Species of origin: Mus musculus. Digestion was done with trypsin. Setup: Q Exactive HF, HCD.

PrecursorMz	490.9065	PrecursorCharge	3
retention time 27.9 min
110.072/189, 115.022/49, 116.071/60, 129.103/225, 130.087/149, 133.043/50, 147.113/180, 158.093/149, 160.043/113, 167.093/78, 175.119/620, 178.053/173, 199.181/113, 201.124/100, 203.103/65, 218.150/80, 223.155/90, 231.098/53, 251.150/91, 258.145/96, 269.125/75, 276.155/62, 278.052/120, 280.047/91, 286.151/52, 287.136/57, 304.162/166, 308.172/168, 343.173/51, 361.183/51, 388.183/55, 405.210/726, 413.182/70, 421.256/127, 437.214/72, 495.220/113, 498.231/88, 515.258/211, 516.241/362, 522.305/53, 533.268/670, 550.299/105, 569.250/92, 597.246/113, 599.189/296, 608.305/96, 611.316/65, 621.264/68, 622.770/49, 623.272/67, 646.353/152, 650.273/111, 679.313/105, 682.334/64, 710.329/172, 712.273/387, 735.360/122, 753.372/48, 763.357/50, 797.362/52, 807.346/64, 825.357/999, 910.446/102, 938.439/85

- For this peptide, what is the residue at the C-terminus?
  R = arginine.

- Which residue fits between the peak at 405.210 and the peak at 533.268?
  Here the gap is 128.058, a match for glutamine (Q) with its residue mass of 128.059.

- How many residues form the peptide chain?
  A total of 11 residues.

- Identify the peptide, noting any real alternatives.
  ILH[Carbamidomethyl]EC[Carbamidomethyl]DLQTER [highly likely, 85%]

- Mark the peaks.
  H immonium 110.072
C(cam) immonium 133.043
y1-NH3 158.093
y1 175.119
a2 199.181
internal TE-CO 203.103
internal TE 231.098
y2-H2O 286.151
y2-NH3 287.136
y2 304.162
internal LH[Carbamidomethyl] 308.172
y3-NH3 388.183
y3 405.210
b6++ 413.182
b3 421.256
internal LH[Carbamidomethyl]E 437.214
y4-H2O 515.258
y4-NH3 516.241
a4 522.305
y4 533.268
b4 550.299
internal LH[Carbamidomethyl]EC[Carbamidomethyl] 597.246
internal H[Carbamidomethyl]EC[Carbamidomethyl]D 599.189
y9++ 622.770
y9++ isotope 623.272
y5 646.353
y10++ 679.313
a5 682.334
b5 710.329
a6 797.362
b6-H2O 807.346
b6 825.357
a7 910.446
b7 938.439